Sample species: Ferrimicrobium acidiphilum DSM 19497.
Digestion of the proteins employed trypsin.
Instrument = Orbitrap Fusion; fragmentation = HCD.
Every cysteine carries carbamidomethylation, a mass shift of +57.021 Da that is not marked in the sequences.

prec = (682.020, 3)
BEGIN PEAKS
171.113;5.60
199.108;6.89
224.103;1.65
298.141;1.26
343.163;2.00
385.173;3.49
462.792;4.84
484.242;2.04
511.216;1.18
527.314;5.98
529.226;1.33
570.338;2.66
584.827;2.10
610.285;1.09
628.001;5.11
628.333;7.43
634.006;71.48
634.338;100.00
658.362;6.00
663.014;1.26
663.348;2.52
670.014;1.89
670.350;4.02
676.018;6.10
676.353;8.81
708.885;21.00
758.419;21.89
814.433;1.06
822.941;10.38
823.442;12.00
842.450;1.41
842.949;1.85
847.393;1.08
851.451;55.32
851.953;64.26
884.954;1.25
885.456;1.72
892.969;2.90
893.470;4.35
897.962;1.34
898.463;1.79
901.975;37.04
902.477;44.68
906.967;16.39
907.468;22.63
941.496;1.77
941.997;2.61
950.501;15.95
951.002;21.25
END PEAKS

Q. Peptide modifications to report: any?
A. The answer is no.

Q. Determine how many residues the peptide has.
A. Residue count: 19.

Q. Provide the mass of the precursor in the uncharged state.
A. Mass (neutral) 2043.038 Da, computed as (m/z − 1.00728) × 3.

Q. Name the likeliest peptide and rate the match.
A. GSPTGEVTFDEVRVPIANR
Match confidence: 99%
Alternative assignments: nothing close

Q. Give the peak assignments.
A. 224.103 [b3-H2O], 343.163 [b4], 385.173 [int. PTGE], 462.792 [y8²⁺], 484.242 [int. PTGEV], 511.216 [b6-H2O], 527.314 [y9²⁺], 529.226 [b6], 570.338 [y5], 584.827 [y10²⁺], 610.285 [b7-H2O], 634.006 [y17³⁺], 634.338 [y17³⁺ iso1], 658.362 [y11²⁺], 663.014 [y18³⁺], 663.348 [y18³⁺ iso1], 676.018 [precursor-H2O³⁺], 676.353 [precursor-NH3³⁺], 708.885 [y12²⁺], 758.419 [y13²⁺], 814.433 [y14-NH3²⁺], 822.941 [y14²⁺], 823.442 [y14²⁺ iso1], 842.450 [y15-H2O²⁺], 842.949 [y15-H2O²⁺ iso1], 851.451 [y15²⁺], 851.953 [y15²⁺ iso1], 892.969 [y16-H2O²⁺], 893.470 [y16-NH3²⁺], 901.975 [y16²⁺], 902.477 [y16²⁺ iso1], 941.496 [y17-H2O²⁺], 941.997 [y17-NH3²⁺], 950.501 [y17²⁺], 951.002 [y17²⁺ iso1]